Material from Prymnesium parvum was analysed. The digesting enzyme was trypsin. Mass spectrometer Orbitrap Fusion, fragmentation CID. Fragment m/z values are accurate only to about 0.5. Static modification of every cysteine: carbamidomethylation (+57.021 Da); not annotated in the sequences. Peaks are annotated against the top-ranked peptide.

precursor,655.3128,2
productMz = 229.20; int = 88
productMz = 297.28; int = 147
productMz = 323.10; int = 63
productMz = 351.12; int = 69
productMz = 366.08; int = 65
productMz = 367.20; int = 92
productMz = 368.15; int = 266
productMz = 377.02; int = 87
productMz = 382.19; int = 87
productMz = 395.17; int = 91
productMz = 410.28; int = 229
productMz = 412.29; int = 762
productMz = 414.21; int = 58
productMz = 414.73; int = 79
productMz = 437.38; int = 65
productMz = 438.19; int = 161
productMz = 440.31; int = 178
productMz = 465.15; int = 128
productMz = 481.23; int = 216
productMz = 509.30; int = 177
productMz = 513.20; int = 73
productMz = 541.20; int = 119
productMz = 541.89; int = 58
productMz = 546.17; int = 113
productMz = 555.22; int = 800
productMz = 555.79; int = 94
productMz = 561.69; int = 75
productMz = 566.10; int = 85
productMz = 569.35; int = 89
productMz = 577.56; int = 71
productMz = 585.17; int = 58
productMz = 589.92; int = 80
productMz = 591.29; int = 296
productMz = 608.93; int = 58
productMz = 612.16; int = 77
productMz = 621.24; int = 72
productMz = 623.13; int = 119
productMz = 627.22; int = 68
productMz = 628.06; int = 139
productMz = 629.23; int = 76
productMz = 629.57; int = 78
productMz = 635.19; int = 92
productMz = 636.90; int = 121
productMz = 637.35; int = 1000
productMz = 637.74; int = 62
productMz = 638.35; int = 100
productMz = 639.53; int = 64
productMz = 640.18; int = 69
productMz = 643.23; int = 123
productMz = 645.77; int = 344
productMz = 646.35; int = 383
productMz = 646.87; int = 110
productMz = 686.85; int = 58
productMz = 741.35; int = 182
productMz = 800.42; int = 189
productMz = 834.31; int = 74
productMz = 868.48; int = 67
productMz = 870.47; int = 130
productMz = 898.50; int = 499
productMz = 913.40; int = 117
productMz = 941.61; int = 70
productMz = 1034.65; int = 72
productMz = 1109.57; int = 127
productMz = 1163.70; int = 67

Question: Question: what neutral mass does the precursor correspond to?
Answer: It comes to 1308.611 Da, via (m/z − 1.00728) × 2.

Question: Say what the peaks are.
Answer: 297.28 y3-H2O; 351.12 b4-H2O; 395.17 y4-NH3; 412.29 y4; 440.31 b5; 541.20 y5; 555.22 y11++; 569.35 b6; 640.18 b7; 646.35 prec-H2O++; 741.35 y7; 870.47 y8; 898.50 b9; 941.61 y9; 1109.57 y11; 1163.70 b12

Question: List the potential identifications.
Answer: AEPAAEAEEPPAK 0.99

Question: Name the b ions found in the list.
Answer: b5, b6, b7, b9 and b12.